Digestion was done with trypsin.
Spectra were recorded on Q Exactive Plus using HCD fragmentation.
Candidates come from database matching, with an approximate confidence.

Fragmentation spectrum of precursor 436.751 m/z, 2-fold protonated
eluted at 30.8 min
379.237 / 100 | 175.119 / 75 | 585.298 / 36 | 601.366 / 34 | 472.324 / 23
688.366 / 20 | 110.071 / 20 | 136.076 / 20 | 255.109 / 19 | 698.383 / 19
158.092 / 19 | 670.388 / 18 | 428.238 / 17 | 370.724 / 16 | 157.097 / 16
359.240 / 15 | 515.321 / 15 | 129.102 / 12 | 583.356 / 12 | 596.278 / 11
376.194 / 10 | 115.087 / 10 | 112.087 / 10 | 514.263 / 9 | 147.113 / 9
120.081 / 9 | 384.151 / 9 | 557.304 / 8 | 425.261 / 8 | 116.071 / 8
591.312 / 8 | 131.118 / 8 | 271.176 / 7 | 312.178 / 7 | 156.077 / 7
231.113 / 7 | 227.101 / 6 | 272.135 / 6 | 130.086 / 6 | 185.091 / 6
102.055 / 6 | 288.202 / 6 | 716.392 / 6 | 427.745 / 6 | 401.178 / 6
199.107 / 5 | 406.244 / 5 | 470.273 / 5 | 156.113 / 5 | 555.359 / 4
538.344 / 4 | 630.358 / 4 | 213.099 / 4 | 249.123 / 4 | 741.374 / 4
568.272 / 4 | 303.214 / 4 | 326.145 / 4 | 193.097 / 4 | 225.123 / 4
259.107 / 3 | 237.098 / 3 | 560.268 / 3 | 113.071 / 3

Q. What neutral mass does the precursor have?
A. Take the m/z, subtract 1.00728, multiply what remains by 2, and you get 871.487 Da.

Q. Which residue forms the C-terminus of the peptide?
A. Residue: arginine (R).

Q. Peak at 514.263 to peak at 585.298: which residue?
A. Delta = 71.035; match: alanine (A) (residue mass 71.037).

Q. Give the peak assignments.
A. y6^2 (379.24) | y1 (175.12) | b5 (585.30) | y5 (601.37) | y4 (472.32) | b2-17 (255.11) | b6 (698.38) | y1-17 (158.09) | a6 (670.39) | prec-17^2 (428.24) | y6-17^2 (370.72) | y3 (359.24) | y5-18 (583.36) | imm(R-17) (112.09) | b4 (514.26) | b3-17 (384.15) | a5 (557.30) | y2-17 (271.18) | b2 (272.14) | imm(E) (102.06) | y2 (288.20) | prec-18^2 (427.75) | b3 (401.18) | internal RELA (470.27) | b4-17^2 (249.12) | b5-17 (568.27)

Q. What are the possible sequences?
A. {"DRELALR": "99%"}

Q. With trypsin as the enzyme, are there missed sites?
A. Missed cleavages: 1; C-terminal to R2.

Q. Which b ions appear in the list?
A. b2, b3, b4, b5 and b6.

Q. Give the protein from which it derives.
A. Unconventional myosin-VI (MYO6, Q9UM54), residues 1009 to 1015.